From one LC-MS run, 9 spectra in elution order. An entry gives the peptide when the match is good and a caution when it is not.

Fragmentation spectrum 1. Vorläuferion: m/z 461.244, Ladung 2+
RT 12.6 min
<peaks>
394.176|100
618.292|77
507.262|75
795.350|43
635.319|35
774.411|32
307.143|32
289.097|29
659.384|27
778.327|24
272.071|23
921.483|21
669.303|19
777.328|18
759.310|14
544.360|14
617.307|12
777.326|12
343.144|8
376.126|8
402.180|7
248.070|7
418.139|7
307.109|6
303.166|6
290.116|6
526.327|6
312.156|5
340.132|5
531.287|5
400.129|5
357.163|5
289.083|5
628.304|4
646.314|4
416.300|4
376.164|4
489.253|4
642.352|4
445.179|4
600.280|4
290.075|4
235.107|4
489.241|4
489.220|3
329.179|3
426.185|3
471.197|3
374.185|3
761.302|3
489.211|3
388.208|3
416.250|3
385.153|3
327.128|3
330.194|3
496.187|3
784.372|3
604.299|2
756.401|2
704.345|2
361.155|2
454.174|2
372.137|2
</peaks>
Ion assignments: 416.300 y3 | 544.360 y4 | 659.384 y5 | 330.194 y5++ | 774.411 y6 | 642.352 y5-NH3 | 756.401 y6-H2O | 235.107 a2 | 921.483 parent
ID: FDDQLRK
Confidence in the match: 90%
Organism: Brucella abortus | Precursor neutral mass: 920.473 Da | Stretches of unproven order: L5-K7

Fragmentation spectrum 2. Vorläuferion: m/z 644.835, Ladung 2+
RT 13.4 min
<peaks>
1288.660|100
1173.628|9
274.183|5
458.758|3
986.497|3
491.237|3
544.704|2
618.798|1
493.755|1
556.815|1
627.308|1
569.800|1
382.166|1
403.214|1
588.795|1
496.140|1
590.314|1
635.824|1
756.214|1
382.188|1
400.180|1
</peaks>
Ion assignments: 274.183 y2 | 1173.628 y11 | 400.180 b4 | 986.497 y9-NH3 | 493.755 y9-NH3++ | 382.166 b4-H2O | 635.824 parent-H2O++ | 1288.660 parent
ID: DGINTATRGEVR
Confidence in the match: 90%
Organism: Brucella abortus | Precursor neutral mass: 1287.655 Da | Stretches of unproven order: G2-N4, T5-E10, V11-R12

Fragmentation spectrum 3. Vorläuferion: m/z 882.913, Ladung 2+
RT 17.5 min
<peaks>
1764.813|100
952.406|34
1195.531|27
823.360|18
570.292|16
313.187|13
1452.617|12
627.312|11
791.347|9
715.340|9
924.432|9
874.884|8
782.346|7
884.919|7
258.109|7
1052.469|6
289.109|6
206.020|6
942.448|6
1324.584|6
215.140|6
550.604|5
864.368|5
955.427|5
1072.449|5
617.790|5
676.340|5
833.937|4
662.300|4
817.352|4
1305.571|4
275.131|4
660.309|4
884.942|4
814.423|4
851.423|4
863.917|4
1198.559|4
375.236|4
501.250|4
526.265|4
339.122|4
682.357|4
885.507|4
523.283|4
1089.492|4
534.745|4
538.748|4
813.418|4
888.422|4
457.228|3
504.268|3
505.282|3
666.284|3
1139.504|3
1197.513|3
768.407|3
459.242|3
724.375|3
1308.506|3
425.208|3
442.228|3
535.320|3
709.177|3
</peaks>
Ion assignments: 375.236 y3 | 504.268 y4 | 823.360 y7 | 952.406 y8 | 1195.531 y11 | 662.300 y12++ | 1452.617 y13 | 313.187 b3 | 442.228 b4 | 570.292 b5 | 627.312 b6 | 813.418 b8 | 942.448 b9 | 1089.492 b10 | 1305.571 y12-H2O | 782.346 y14-NH3++ | 817.352 y15-H2O++ | 425.208 b4-NH3 | 924.432 b9-H2O | 1072.449 b10-NH3 | 1764.813 parent
ID: LAQEQGSVEM[Oxidation]GDEISR
Confidence in the match: 99%
Organism: Brucella abortus | Precursor neutral mass: 1763.811 Da | Stretches of unproven order: L1-Q3, S7-V8, G11-D12, I14-R16

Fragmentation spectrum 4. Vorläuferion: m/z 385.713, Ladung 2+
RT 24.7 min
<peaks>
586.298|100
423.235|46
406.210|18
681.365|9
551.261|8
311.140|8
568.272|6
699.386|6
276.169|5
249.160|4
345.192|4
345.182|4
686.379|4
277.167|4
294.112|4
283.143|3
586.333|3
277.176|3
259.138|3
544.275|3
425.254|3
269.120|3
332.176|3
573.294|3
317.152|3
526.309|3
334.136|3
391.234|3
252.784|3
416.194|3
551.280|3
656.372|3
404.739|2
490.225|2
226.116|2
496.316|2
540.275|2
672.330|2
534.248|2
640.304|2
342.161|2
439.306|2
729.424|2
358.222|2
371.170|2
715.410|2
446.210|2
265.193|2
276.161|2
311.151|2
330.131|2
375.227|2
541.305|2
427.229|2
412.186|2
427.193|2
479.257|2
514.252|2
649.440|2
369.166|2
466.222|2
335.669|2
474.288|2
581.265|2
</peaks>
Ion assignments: 586.298 y6 | 699.386 y7 | 345.182 y4-NH3 | 681.365 y7-H2O
ID: ALSHAGSK
Confidence in the match: 60%
Precursor neutral mass: 769.411 Da

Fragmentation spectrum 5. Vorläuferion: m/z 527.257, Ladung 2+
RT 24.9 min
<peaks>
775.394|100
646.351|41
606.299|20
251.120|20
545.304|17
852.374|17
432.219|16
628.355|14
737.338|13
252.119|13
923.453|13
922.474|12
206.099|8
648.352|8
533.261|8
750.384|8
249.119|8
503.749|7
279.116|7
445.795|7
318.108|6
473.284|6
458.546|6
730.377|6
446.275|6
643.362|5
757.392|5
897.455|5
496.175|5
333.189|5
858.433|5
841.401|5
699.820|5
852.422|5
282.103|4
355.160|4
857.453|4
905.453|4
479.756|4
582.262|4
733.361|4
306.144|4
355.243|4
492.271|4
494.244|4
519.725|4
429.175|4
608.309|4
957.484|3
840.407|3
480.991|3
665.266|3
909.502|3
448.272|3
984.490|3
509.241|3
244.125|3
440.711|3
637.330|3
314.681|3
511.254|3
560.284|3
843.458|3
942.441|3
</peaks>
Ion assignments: 432.219 y3 | 545.304 y4 | 646.351 y5 | 775.394 y6 | 279.116 b2 | 251.120 a2
ID: MFETLQER
Confidence in the match: 99%
Organism: Brucella abortus | Precursor neutral mass: 1052.499 Da | Stretches of unproven order: M1-F2, Q6-R8

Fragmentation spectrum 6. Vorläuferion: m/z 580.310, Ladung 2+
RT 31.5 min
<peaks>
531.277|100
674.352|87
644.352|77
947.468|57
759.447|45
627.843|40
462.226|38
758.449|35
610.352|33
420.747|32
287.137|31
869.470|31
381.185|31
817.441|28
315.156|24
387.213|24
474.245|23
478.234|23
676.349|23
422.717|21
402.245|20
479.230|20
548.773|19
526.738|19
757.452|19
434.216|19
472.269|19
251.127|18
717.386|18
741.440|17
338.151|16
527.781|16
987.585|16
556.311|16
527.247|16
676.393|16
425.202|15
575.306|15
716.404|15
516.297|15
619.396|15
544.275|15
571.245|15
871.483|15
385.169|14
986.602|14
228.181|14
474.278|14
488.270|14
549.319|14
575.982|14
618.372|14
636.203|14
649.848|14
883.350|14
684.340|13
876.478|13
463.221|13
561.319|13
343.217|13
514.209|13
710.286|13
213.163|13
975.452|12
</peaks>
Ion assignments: 381.185 y3 | 478.234 y4 | 674.352 y6 | 947.468 y9 | 474.245 y9++ | 213.163 b2
ID: LVAMAPVPM[Oxidation]SK
Confidence in the match: 90%
Organism: Brucella abortus | Precursor neutral mass: 1158.605 Da | Stretches of unproven order: L1-V2, A3-A5, P6-V7, M9-K11

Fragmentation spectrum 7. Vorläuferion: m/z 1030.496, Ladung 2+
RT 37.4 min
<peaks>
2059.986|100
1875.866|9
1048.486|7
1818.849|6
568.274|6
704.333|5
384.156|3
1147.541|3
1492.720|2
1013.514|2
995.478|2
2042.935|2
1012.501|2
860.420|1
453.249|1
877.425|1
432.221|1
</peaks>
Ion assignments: 432.221 y4 | 704.333 y8 | 860.420 y10 | 1048.486 y12 | 1147.541 y13 | 1492.720 y16 | 1818.849 y19 | 1875.866 y20 | 453.249 b5 | 568.274 b6 | 1012.501 b10 | 995.478 b10-NH3 | 2059.986 parent
ID: ALGPNDPTFVGMGVSGGAEGAR
Confidence in the match: 90%
Organism: Brucella abortus | Precursor neutral mass: 2058.977 Da | Stretches of unproven order: A1-L2, P4-N5, P7-F9, G11-M12, G13-V14, S15-A18, E19-R22

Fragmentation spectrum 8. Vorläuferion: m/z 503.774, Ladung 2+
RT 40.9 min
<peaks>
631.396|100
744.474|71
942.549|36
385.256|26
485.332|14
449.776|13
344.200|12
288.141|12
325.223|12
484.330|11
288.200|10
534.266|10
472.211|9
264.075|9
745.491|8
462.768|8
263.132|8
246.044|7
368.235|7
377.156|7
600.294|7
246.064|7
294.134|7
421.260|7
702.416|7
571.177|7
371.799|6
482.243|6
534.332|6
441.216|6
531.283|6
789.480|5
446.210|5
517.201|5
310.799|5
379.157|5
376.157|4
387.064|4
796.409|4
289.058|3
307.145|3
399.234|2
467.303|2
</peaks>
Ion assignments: 288.200 y2 | 385.256 y3 | 484.330 y4 | 631.396 y5 | 744.474 y6 | 376.157 b3 | 368.235 y3-NH3 | 467.303 y4-NH3 | 344.200 internal-FVP
ID: DM[Oxidation]IFVPLR
Confidence in the match: 99%
Organism: Brucella abortus | Precursor neutral mass: 1005.533 Da | Stretches of unproven order: D1-M2, L7-R8

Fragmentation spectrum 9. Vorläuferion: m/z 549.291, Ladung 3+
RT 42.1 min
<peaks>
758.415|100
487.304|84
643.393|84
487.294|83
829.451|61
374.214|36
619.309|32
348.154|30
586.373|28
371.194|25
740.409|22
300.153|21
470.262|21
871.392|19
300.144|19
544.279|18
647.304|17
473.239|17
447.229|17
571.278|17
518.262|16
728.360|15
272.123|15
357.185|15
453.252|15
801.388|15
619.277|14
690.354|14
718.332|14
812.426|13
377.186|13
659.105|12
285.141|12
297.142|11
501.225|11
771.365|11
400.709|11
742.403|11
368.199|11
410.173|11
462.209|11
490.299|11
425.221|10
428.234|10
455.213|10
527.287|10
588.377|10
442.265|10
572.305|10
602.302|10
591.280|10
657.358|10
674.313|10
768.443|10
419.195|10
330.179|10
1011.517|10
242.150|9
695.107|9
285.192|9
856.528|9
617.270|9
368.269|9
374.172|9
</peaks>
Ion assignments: 374.214 y3 | 487.294 y4 | 586.373 y5 | 643.393 y6 | 758.415 y7 | 829.451 y8 | 348.154 b3 | 447.229 b4 | 518.262 b5 | 647.304 b6 | 718.332 b7 | 357.185 y3-NH3 | 740.409 y7-H2O | 371.194 y7-NH3++ | 812.426 y8-NH3 | 619.309 a6 | 242.150 internal-IQ | 272.123 internal-AEA | 300.153 internal-EVA
ID: AFEVAEAVADGVIQAR
Confidence in the match: 99%
Organism: Brucella abortus | Precursor neutral mass: 1644.851 Da | Stretches of unproven order: A1-E3, Q14-R16

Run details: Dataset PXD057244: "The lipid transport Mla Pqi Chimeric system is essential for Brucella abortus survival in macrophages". Source species: Brucella abortus. Cells lysed with DDM buffer and sonicated; avidin blocking; MpcA-StrepTag affinity purification on MagStrep XT beads; FASP tryptic digestion; LC-MS/MS on a timsTOF Pro. Experimental condition: material: cell lysate; extract: Strep-tag affinity pull-down of MpcA (MagStrep XT beads). Digestion protease: trypsin. The instrument in this experiment was timsTOF Pro.